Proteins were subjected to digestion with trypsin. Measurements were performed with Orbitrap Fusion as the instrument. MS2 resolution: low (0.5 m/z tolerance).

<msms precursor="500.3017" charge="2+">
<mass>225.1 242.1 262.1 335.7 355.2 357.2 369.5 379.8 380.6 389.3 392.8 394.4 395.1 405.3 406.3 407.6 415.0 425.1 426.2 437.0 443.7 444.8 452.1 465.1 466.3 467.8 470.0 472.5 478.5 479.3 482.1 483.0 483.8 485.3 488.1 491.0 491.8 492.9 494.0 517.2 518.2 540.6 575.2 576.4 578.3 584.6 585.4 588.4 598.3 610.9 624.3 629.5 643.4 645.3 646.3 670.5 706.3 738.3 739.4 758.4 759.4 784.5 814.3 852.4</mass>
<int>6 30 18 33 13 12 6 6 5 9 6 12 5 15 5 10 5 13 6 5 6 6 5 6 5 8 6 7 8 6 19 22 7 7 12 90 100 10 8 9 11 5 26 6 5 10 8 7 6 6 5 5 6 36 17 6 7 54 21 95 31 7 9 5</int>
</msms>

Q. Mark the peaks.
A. 389.3 y3, 517.2 y4, 588.4 y5, 645.3 y6, 758.4 y7, 443.7 y8++, 242.1 b2, 355.2 b3, 225.1 b2-NH3, 706.3 b7-H2O, 491.0 precursor-H2O++, 646.3 y6 M+1, 759.4 y7 M+1

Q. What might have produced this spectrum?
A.
  LQIGAQLTR (99%)

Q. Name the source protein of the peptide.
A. Uncharacterized protein (KP509_32G068700, A0A8T2QUD8), residues 187 to 195.

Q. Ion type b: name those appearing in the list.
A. b2 and b3.